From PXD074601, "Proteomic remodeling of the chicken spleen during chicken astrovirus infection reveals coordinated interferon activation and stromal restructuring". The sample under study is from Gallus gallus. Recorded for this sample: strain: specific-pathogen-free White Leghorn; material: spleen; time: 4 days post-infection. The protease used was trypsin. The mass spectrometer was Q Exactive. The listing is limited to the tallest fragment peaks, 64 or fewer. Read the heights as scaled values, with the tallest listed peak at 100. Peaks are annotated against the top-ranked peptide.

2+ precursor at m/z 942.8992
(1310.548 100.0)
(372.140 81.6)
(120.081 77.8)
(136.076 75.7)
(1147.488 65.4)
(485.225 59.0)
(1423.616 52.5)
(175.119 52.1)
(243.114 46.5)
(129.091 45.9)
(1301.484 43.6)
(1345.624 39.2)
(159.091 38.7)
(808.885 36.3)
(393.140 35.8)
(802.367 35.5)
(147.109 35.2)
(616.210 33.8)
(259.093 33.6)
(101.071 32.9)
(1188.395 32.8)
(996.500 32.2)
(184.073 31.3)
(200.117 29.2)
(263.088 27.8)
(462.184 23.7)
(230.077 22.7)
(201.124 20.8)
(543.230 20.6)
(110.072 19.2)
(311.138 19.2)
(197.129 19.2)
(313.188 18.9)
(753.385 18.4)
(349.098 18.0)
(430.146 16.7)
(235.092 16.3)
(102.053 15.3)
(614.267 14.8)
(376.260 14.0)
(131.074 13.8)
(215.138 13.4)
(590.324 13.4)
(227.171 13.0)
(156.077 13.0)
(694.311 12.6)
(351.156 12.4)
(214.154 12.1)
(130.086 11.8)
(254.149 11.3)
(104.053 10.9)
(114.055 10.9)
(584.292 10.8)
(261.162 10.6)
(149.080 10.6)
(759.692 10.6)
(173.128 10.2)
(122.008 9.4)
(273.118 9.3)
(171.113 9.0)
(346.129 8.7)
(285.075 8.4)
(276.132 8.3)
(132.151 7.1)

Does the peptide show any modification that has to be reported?
Modified: yes (acetylation on the N-terminus, methylthio (MMTS) blocking on C9 and methylthio (MMTS) blocking on C13).

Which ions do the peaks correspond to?
y1 175.119, y10 1301.484, b1 114.055, b3 372.140, b4 485.225, b5 584.292, imm(Q) 101.071

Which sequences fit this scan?
[Acetyl]-AEELVLETC[Methylthio]DLQC[Methylthio]ER (confidence 99%)
Likely interfering peptide: LC[Methylthio]AQLYTEDSVYYDR, charge 2, m/z 942.91; its peaks: b2 263.088, b4 462.184, y6 802.367, y9 1147.488, y10 1310.548